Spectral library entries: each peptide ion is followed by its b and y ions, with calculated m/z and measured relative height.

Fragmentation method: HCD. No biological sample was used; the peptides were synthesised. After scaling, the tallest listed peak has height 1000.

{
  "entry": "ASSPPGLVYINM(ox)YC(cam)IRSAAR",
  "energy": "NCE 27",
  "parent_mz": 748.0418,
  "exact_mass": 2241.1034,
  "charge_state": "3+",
  "peaks": [[159.076, 36, "b2"], [175.119, 40, "y1"], [343.161, 32, "b4"], [610.320, 53, "b7"], [629.295, 60, "y10^2"], [685.837, 77, "y11^2"], [709.388, 14, "b8"], [767.369, 285, "y12^2"], [816.903, 251, "y13^2"], [873.445, 72, "y14^2"], [901.956, 233, "y15^2"], [950.482, 1000, "y16^2"], [999.008, 308, "y17^2"], [1042.524, 86, "y18^2"]]
}

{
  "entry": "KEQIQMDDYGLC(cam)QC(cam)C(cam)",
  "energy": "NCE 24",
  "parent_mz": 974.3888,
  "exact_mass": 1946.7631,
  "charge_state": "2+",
  "peaks": [[179.048, 271, "y1"], [258.145, 28, "b2"], [339.079, 1000, "y2"], [386.203, 83, "b3"], [467.138, 406, "y3"], [499.287, 307, "b4"], [604.766, 22, "b10^2"], [627.168, 707, "y4"], [627.346, 238, "b5"], [661.308, 37, "b11^2"], [740.252, 102, "y5"], [758.387, 241, "b6"], [797.274, 339, "y6"], [805.353, 78, "b13^2"], [873.413, 176, "b7"], [885.368, 318, "b14^2"], [960.337, 185, "y7"], [988.440, 225, "b8"], [1075.364, 77, "y8"], [1151.504, 372, "b9"], [1190.391, 98, "y9"], [1208.525, 129, "b10"], [1321.609, 579, "b11"], [1449.490, 102, "y11"], [1481.640, 294, "b12"], [1562.574, 27, "y12"], [1609.698, 263, "b13"], [1769.729, 33, "b14"]]
}

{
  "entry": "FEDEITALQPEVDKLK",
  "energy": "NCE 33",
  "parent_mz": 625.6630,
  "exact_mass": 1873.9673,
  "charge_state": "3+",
  "peaks": [[147.113, 298, "y1"], [260.197, 126, "y2"], [277.118, 187, "b2"], [388.292, 61, "y3"], [392.145, 106, "b3"], [414.745, 243, "y7^2"], [503.319, 61, "y4"], [521.188, 107, "b4"], [602.387, 95, "y5"], [731.430, 82, "y6"], [742.422, 55, "y13^2"], [799.935, 103, "y14^2"], [806.357, 162, "b7"], [828.483, 1000, "y7"], [864.457, 72, "y15^2"], [956.541, 69, "y8"], [1069.625, 94, "y9"], [1241.710, 62, "y11"]]
}

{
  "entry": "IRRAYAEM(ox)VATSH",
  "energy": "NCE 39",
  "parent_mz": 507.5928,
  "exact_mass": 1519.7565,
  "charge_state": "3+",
  "peaks": [[156.077, 1000, "y1"], [213.650, 29, "b3^2"], [243.109, 193, "y2"], [249.169, 10, "b4^2"], [270.192, 8, "b2"], [330.701, 16, "b5^2"], [331.152, 3, "y6^2"], [344.156, 49, "y3"], [366.219, 30, "b6^2"], [415.194, 57, "y4"], [426.294, 8, "b3"], [430.741, 291, "b7^2"], [497.331, 3, "b4"], [504.258, 128, "b8^2"], [514.262, 24, "y5"], [553.792, 44, "b9^2"], [589.311, 49, "b10^2"], [639.835, 17, "b11^2"], [683.351, 10, "b12^2"], [731.431, 3, "b6"], [860.474, 10, "b7"]]
}

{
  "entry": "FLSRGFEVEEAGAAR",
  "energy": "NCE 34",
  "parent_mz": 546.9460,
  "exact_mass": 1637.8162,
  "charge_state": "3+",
  "peaks": [[175.119, 188, "y1"], [187.611, 9, "y4^2"], [223.130, 15, "y5^2"], [246.156, 111, "y2"], [261.160, 133, "b2"], [317.193, 99, "y3"], [374.215, 699, "y4"], [419.216, 55, "b7^2"], [445.252, 690, "y5"], [468.751, 11, "b8^2"], [504.293, 30, "b4"], [561.314, 18, "b5"], [574.294, 586, "y6"], [646.323, 32, "y12^2"], [689.839, 403, "y13^2"], [703.337, 510, "y7"], [708.383, 76, "b6"], [746.381, 140, "y14^2"], [802.405, 164, "y8"], [837.425, 1000, "b7"], [931.448, 14, "y9"], [936.494, 244, "b8"], [1065.536, 213, "b9"], [1194.579, 34, "b10"]]
}

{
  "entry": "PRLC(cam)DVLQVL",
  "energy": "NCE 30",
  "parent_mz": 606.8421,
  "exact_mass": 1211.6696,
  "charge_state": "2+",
  "peaks": [[132.102, 90, "y1"], [231.170, 268, "y2"], [254.161, 24, "b2"], [321.655, 57, "b5^2"], [359.229, 39, "y3"], [371.189, 172, "b6^2"], [427.731, 180, "b7^2"], [491.761, 528, "b8^2"], [527.276, 51, "b4"], [541.295, 87, "b9^2"], [642.303, 208, "b5"], [741.371, 618, "b6"], [854.455, 656, "b7"], [982.514, 1000, "b8"], [1081.582, 77, "b9"]]
}

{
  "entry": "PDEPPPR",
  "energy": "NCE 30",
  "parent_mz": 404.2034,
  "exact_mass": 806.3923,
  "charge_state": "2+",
  "peaks": [[175.119, 45, "y1"], [213.087, 349, "b2"], [233.642, 34, "y4^2"], [272.172, 69, "y2"], [342.130, 184, "b3"], [369.224, 145, "y3"], [466.277, 1000, "y4"], [595.320, 156, "y5"], [710.347, 333, "y6"]]
}

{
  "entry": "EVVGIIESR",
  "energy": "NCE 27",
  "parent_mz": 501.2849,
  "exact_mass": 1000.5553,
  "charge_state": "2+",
  "peaks": [[175.119, 16, "y1"], [229.118, 373, "b2"], [252.642, 16, "y4^2"], [262.151, 113, "y2"], [309.184, 42, "y5^2"], [328.187, 42, "b3"], [337.695, 14, "y6^2"], [385.208, 53, "b4"], [387.229, 146, "y7^2"], [391.194, 212, "y3"], [436.764, 4, "y8^2"], [498.292, 28, "b5"], [504.278, 800, "y4"], [611.376, 4, "b6"], [617.362, 167, "y5"], [674.383, 1000, "y6"], [773.452, 706, "y7"], [872.520, 7, "y8"]]
}

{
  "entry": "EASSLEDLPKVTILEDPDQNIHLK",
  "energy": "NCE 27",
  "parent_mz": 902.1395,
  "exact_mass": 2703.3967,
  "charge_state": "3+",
  "peaks": [[147.113, 92, "y1"], [201.087, 100, "b2"], [260.197, 88, "y2"], [288.119, 80, "b3"], [375.151, 80, "b4"], [397.256, 230, "y3"], [482.764, 815, "y8^2"], [488.235, 72, "b5"], [540.278, 218, "y9^2"], [624.383, 74, "y5"], [635.830, 79, "b12^2"], [661.341, 156, "y11^2"], [692.372, 52, "b13^2"], [732.305, 75, "b7"], [752.441, 172, "y6"], [845.389, 88, "b8"], [867.468, 172, "y7"], [870.949, 60, "b16^2"], [930.515, 396, "y16^2"], [964.521, 1000, "y8"], [987.057, 124, "y17^2"], [1044.570, 280, "y18^2"], [1079.548, 461, "y9"], [1109.092, 358, "y19^2"], [1165.634, 181, "y20^2"], [1208.591, 464, "y10"], [1209.150, 81, "y21^2"], [1223.111, 73, "b22^2"], [1252.666, 182, "y22^2"], [1270.652, 117, "b12"], [1321.675, 256, "y11"], [1383.737, 71, "b13"]]
}

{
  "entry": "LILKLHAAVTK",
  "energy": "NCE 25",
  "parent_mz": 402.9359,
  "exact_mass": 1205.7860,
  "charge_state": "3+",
  "peaks": [[147.113, 72, "y1"], [227.175, 132, "b2"], [245.155, 4, "y5^2"], [248.160, 55, "y2"], [313.685, 21, "y6^2"], [340.259, 5, "b3"], [347.229, 19, "y3"], [359.752, 20, "b6^2"], [370.227, 39, "y7^2"], [395.271, 11, "b7^2"], [418.266, 46, "y4"], [430.789, 17, "b8^2"], [434.274, 158, "y8^2"], [468.354, 12, "b4"], [480.324, 13, "b9^2"], [489.303, 80, "y5"], [490.816, 1000, "y9^2"], [530.847, 10, "b10^2"], [547.358, 274, "y10^2"], [626.362, 86, "y6"], [718.497, 7, "b6"], [739.446, 139, "y7"], [867.541, 27, "y8"]]
}

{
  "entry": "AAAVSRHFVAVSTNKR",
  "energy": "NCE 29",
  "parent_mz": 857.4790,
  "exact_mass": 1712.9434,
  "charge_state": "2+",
  "peaks": [[175.119, 1000, "y1"], [214.119, 86, "b3"], [303.214, 87, "y2"], [400.219, 82, "b5"], [556.320, 341, "b6"], [579.823, 109, "y10^2"], [649.354, 99, "b13^2"], [657.873, 63, "y11^2"], [770.423, 91, "b15^2"], [775.442, 218, "y7"], [840.448, 382, "b8"], [874.510, 171, "y8"], [1021.579, 173, "y9"], [1109.621, 134, "b11"], [1158.638, 417, "y10"], [1539.839, 567, "b15"]]
}

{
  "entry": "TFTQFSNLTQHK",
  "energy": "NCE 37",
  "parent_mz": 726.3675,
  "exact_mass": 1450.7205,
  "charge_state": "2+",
  "peaks": [[147.113, 203, "y1"], [249.123, 1000, "b2"], [284.172, 741, "y2"], [350.171, 69, "b3"], [412.230, 151, "y3"], [513.278, 497, "y4"], [626.362, 237, "y5"], [740.405, 204, "y6"], [827.437, 603, "y7"], [974.505, 615, "y8"], [1102.564, 130, "y9"], [1203.612, 274, "y10"]]
}